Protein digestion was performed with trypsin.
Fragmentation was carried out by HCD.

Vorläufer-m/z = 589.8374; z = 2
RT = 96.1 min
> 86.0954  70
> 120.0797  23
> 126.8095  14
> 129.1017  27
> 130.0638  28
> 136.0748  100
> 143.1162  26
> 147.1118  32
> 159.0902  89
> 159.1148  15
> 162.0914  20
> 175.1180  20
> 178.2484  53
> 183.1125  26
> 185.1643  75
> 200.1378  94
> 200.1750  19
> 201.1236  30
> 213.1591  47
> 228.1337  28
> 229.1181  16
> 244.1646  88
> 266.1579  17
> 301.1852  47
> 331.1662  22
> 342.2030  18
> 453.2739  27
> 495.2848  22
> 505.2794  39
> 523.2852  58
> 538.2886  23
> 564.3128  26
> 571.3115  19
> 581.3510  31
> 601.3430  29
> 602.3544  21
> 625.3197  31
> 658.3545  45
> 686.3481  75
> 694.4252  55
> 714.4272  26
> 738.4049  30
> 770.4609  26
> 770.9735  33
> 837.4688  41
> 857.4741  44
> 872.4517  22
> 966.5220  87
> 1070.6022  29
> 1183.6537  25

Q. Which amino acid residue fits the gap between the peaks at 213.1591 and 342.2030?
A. Peak-to-peak difference 129.0439; matches glutamate (E), residue mass 129.0426.

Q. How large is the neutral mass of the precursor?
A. The expression (m/z − 1.00728) × 2 evaluates to 1177.660 Da.

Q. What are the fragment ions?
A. L/I immonium = 86.0954 | y1-H2O = 129.1017 | Y immonium = 136.0748 | y1 = 147.1118 | a2 = 185.1643 | b2 = 213.1591 | b3 = 342.2030 | y4 = 538.2886 | y5 = 625.3197 | y6 = 738.4049 | y7 = 837.4688 | y8 = 966.5220

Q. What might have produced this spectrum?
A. LVEVLSDYLK, 99%